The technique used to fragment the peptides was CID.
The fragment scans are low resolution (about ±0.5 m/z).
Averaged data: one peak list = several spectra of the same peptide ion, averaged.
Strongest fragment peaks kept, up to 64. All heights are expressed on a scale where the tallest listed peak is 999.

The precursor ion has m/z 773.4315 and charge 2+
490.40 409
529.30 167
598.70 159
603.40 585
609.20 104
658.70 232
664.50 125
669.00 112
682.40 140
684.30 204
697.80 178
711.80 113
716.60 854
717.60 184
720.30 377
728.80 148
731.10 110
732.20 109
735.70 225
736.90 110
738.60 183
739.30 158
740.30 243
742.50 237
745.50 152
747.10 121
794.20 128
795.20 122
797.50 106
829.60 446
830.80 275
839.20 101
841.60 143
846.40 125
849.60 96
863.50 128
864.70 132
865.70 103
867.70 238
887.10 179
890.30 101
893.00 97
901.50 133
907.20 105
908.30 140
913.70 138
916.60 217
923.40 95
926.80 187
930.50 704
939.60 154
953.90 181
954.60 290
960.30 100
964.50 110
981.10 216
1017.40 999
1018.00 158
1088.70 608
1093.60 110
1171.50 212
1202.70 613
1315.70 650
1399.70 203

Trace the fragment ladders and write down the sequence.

The precursor ion at m/z 773.4315 carries charge 2+, so its neutral mass is 1544.848 Da.

y series, C-terminal end first, starting from the mass of water plus a proton (19.018):
y ion 490.40: +471.38 = a stretch of undetermined residues
y ion 603.40: +113.00 = L/I
y ion 716.60: +113.20 = L/I
y ion 829.60: +113.00 = L/I
y ion 930.50: +100.90 = T
y ion 1017.40: +86.90 = S
y ion 1088.70: +71.30 = A
y ion 1202.70: +114.00 = N
y ion 1315.70: +113.00 = L/I
Between the last y ion and the whole peptide (MH+): 230.16 = a gap that may be D + D, or E + T, or M + V (this step gives no order)

b ions: N-terminus first, starting mass one proton (1.007):
b ion 529.30: +528.29 = a stretch of undetermined residues
b ion 1171.50: +642.20 = a stretch of undetermined residues
b ion 1399.70: +228.20 = a gap that may be D + L/I, or E + V, or M + P, or N + N (this step gives no order)
Last b ion to whole peptide (MH+, less water): 128.15 = K/Q

From b 1171.50, y 490.40 and the neutral mass: 115.04 = D

Sequence with mass gaps: (230.16 Da)LNASTLLLD(228.20 Da)(K/Q). Any L could be I.

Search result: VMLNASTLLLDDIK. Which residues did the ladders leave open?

- VM: calculated 230.109, observed 230.16
- DI: calculated 228.111, observed 228.20
The whole peptide comes to 1544.848 Da, against 1544.848 measured.

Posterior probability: 99%
Interpreted peaks: y4 = 490.40, y5 = 603.40, y6 = 716.60, y7 = 829.60, y8 = 930.50, y9 = 1017.40, y10 = 1088.70, y11 = 1202.70, y12 = 1315.70, y12 2+ = 658.70, b5 = 529.30, b11 = 1171.50, b13 = 1399.70, y6 iso1 = 717.60